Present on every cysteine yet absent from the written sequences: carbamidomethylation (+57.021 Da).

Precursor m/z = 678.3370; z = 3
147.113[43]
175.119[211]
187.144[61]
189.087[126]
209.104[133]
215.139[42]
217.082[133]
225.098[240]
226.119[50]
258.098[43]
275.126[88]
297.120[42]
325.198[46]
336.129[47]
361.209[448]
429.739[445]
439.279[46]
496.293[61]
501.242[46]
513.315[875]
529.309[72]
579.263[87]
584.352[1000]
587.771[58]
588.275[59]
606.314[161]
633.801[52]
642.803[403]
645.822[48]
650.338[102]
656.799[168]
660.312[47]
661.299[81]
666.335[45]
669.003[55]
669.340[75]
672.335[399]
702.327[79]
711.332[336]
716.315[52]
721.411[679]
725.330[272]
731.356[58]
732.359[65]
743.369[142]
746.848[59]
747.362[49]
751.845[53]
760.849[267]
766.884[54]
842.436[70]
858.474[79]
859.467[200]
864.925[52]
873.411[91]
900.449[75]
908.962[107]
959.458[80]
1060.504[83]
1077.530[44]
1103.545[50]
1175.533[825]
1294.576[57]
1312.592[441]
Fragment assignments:
175.119: y1 +R
513.315: y4 +PQL
584.352: y5 +A
721.411: y6 +H
361.209: y6(2+)
858.474: y7 +H
429.739: y7(2+)
645.822: y10(2+) +VW[Dioxidation]D
766.884: y12(2+) +IE
908.962: y15(2+) +AGR
606.314: y15(3+)
217.082: b2 +SE
501.242: b5 +AGR
743.369: b7 +IE
842.436: b8 +V
1060.504: b9 +W[Dioxidation]
1175.533: b10 +D
588.275: b10(2+)
1312.592: b11 +H
656.799: b11(2+)
725.330: b12(2+) +H
760.849: b13(2+) +A
873.411: b15(2+) +PQ
496.293: y4-NH3
587.771: y9-NH3(2+)
864.925: y14-NH3(2+)
900.449: y15-NH3(2+)
579.263: b10-H2O(2+)
1294.576: b11-H2O
751.845: b13-H2O(2+)
189.087: a2
672.335: prec-H2O(3+)
209.104: int(HA)
226.119: int(PQ)
275.126: int(HH)
Putative peptide: SEAGRIEVW[Dioxidation]DHHAPQLR (prob. 90%)
Modified residues: dioxidation on W9
Theoretical neutral mass: 2031.9875 Da
Mass error: +0.8 ppm
Bond coverage: 11 of 16
Order not shown by the fragments: S1-E2, A3-R5, I6-E7, P14-Q15

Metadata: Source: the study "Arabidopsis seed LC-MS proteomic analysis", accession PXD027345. Sample from Arabidopsis thaliana. Freeze-dried seeds extracted in Tris/sucrose/KCl/MgCl2 buffer with cycloheximide and chloramphenicol; chloroform/methanol precipitation; tryptic digest; Oasis HLB SPE cleanup; nanoAcquity 2-D UPLC coupled to Q Exactive HF. Conditions of this sample: strain: Columbia-0; material: germinating seeds; genotype: wild type; extract: total protein, chloroform/methanol precipitation, tryptic digest. Enzyme: trypsin. Spectra were recorded on Q Exactive HF using HCD fragmentation.